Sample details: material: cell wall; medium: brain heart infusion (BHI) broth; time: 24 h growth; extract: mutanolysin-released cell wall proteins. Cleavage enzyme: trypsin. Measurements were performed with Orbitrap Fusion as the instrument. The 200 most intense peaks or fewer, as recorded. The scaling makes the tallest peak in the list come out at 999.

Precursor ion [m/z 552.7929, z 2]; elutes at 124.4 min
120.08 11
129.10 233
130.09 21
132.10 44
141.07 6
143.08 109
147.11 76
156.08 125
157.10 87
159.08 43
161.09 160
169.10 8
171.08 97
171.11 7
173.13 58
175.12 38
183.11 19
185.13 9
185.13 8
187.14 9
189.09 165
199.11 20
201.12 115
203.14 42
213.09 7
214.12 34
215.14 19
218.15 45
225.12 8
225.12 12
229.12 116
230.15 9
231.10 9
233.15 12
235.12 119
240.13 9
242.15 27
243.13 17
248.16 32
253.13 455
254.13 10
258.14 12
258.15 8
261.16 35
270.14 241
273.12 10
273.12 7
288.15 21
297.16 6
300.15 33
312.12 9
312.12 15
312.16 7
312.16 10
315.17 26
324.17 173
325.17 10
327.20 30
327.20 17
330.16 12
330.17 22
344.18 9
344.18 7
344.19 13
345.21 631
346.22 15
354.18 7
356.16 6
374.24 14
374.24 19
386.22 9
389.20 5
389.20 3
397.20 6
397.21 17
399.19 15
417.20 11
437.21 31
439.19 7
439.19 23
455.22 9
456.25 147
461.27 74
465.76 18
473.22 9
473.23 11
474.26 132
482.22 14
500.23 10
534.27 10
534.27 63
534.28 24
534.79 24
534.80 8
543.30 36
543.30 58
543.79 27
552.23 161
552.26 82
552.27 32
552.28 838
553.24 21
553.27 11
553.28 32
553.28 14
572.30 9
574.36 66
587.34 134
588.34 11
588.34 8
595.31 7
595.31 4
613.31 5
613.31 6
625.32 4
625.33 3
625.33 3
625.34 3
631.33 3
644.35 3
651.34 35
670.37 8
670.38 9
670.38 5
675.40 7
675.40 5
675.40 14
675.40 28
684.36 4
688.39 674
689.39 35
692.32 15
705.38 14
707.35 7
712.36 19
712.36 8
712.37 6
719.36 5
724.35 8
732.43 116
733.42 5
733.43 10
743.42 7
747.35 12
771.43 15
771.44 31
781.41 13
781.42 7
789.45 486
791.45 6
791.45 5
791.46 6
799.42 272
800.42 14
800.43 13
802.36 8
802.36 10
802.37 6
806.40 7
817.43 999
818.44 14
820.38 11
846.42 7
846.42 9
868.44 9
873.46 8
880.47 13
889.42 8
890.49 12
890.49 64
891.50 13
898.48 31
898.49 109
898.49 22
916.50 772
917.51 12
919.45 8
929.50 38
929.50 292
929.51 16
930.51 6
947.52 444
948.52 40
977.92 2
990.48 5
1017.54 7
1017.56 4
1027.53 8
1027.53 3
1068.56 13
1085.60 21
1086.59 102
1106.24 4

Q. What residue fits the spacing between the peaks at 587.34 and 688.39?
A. The peaks are 101.05 apart, matching threonine (T) with residue mass 101.05.

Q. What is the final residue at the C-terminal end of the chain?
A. The residue is lysine (K).

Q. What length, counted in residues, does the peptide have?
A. Peptide length = 10 residues.

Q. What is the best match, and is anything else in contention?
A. STVETLEPTK 99%

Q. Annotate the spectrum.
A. 129.10 (y1-H2O); 130.09 (y1-NH3); 147.11 (y1); 161.09 (a2); 171.08 (b2-H2O); 171.11 (int(PT-CO)); 173.13 (int(TV-CO)); 183.11 (int(TV-H2O)); 187.14 (int(TL-CO)); 189.09 (b2); 199.11 (int(PT)); 201.12 (int(TV)); 213.09 (int(ET-H2O)); 215.14 (int(TL)); 225.12 (int(LE-H2O)); 229.12 (int(VE)); 230.15 (y2-H2O); 231.10 (int(ET)); 243.13 (int(LE)); 248.16 (y2); 270.14 (b3-H2O); 288.15 (b3); 312.16 (int(TVE-H2O)); 327.20 (y3-H2O); 330.17 (int(TVE)); 344.18 (int(ETL)); 345.21 (y3); 346.22 (y3 13C); 389.20 (a4); 399.19 (b4-H2O); 417.20 (b4); 456.25 (y4-H2O); 473.22 (int(ETLE)); 474.26 (y4); 500.23 (b5-H2O); 543.79 (precursor-H2O^2); 587.34 (y5); 588.34 (y5 13C); 588.34 (y5 13C); 613.31 (b6-H2O); 631.33 (b6); 670.37 (y6-H2O); 688.39 (y6); 689.39 (y6 13C); 799.42 (y7-H2O); 800.42 (y7-H2O 13C); 800.43 (y7-H2O 13C); 817.43 (y7); 818.44 (y7 13C); 898.49 (y8-H2O); 916.50 (y8); 917.51 (y8 13C); 1017.54 (y9)

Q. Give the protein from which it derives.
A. Trigger factor (tig, A0A6N2SY09), residues 3 to 12.

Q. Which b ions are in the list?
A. b2, b3, b4 and b6.

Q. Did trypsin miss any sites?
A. No missed cleavages.